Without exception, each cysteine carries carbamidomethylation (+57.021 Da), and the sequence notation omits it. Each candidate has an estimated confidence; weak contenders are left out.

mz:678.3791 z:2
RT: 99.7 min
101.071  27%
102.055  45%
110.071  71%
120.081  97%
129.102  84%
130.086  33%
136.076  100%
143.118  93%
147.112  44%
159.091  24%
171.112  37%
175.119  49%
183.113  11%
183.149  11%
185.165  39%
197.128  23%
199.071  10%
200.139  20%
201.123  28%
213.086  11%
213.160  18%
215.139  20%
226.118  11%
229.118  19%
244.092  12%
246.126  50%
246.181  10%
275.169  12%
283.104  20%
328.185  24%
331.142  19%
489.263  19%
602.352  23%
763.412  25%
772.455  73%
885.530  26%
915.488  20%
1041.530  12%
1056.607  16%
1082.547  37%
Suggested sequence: GIEGNLGLLDQVK (prob. 99%)
Modified residues: none
Formula: C59H102N16O20
Theoretical neutral mass: 1354.7456 Da
Explained intensity: 40%
Bonds covered: 8 of 12
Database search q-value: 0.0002
Residues whose order the peaks leave open: G1-I2, G4-N5, G7-L8, D10-Q11
Peak annotations: 101.071 imm(Q) | 102.055 imm(E) | 129.102 y1-H2O | 130.086 y1-NH3 | 143.118 a2 | 147.112 y1 | 171.112 b2 | 246.181 y2 | 489.263 y4 | 602.352 y5 | 772.455 y7 | 885.530 y8 | 1056.607 y10

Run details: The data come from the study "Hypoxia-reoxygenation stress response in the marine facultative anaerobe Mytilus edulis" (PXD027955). Sample species: Mytilus edulis. Digestion was done with trypsin. Acquisition was done on Q Exactive.